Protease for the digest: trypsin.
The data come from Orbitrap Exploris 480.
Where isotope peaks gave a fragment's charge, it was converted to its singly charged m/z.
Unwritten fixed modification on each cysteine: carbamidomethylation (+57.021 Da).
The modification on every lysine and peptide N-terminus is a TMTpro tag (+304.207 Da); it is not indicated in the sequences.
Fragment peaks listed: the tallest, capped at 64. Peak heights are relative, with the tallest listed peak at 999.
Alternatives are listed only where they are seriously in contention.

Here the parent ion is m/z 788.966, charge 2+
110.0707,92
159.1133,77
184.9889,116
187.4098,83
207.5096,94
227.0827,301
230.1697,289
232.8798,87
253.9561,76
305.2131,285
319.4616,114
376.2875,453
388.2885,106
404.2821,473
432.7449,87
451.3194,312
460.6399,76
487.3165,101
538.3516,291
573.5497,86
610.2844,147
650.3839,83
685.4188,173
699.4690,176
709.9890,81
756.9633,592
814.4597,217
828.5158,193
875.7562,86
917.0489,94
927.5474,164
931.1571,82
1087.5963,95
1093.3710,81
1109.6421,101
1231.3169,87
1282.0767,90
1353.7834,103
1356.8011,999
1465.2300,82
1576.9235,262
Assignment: VM(ox)VLEFSK [confident, 99%]
Modifications: oxidation on M2
Intensity explained: 50%
Backbone bonds with an ion: 6 of 7
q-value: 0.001
Precursor neutral mass: 1575.917 Da
Residues the ladder does not order: M2-V3
Labelled peaks:
110.0707,92 "n/a"
159.1133,77 "n/a"
184.9889,116 "n/a"
187.4098,83 "n/a"
207.5096,94 "n/a"
227.0827,301 "n/a"
230.1697,289 "n/a"
232.8798,87 "n/a"
253.9561,76 "n/a"
305.2131,285 "intact tag"
319.4616,114 "n/a"
376.2875,453 "a1"
388.2885,106 "n/a"
404.2821,473 "b1"
432.7449,87 "n/a"
451.3194,312 "y1"
460.6399,76 "n/a"
487.3165,101 "b2-CH4SO"
538.3516,291 "y2"
573.5497,86 "n/a"
610.2844,147 "n/a"
650.3839,83 "b3"
685.4188,173 "y3"
699.4690,176 "b4-CH4SO"
709.9890,81 "n/a"
756.9633,592 "p-CH4SO²⁺"
814.4597,217 "y4"
828.5158,193 "b5-CH4SO"
875.7562,86 "n/a"
917.0489,94 "n/a"
927.5474,164 "y5"
931.1571,82 "n/a"
1087.5963,95 "n/a"
1093.3710,81 "n/a"
1109.6421,101 "n/a"
1231.3169,87 "n/a"
1282.0767,90 "n/a"
1353.7834,103 "n/a"
1356.8011,999 "n/a"
1465.2300,82 "n/a"
1576.9235,262 "p"